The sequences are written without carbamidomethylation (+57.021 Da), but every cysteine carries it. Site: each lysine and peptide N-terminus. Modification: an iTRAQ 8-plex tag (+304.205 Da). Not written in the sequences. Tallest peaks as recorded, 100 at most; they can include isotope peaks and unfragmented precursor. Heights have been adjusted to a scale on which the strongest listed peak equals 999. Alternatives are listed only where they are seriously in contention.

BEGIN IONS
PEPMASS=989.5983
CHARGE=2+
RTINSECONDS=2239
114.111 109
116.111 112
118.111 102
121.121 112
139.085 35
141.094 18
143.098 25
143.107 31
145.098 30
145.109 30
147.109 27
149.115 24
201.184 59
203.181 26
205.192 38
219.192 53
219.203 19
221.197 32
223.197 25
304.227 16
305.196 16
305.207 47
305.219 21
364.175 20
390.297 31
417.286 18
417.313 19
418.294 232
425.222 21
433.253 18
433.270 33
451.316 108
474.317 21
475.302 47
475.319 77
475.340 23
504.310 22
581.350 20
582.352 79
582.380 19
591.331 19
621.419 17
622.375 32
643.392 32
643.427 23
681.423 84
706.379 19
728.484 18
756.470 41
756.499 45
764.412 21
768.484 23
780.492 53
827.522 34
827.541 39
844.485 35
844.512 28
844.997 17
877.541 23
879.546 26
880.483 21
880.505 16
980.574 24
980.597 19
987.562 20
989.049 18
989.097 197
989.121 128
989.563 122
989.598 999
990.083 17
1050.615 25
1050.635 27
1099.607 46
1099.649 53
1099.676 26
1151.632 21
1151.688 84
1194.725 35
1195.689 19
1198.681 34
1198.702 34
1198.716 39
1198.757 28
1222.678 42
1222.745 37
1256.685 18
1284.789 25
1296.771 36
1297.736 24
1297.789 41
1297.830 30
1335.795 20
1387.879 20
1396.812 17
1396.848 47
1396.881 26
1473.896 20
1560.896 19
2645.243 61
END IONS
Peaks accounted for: reporter (114.111), reporter (116.111), reporter (118.111), reporter (121.121), a1 (390.297), b1 (418.294), y1 (451.316), b2 (475.319), y2 (582.352), y3 (681.423), b5 (756.499), y4 (780.492), b6 (827.522), y5 (879.546), p-18(2+) (980.597), p(2+) (989.598), y7 (1050.635), b9 (1099.649), y8 (1151.688), b10 (1198.716), b11 (1297.789), y10 (1335.795), b12 (1396.848), y13 (1560.896)
Sequence: LGPALATGNVVVMK (0.99)
Elemental formula: C75[13C]14H156N22[15N]2O23S | Monoisotopic mass: 1977.1906 Da | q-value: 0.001 | Protein: Aldehyde dehydrogenase domain-containing protein (ALDH2, A0ABI8ADG5) | Residues: 196-209 | Order not fixed by the main ion series: P3-A4, G8-N9

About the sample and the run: Sampled organism(s): Felis catus. Sample details: time: 7 days post-infection. Enzyme used for proteolysis: trypsin. Acquisition instrument: TripleTOF 5600.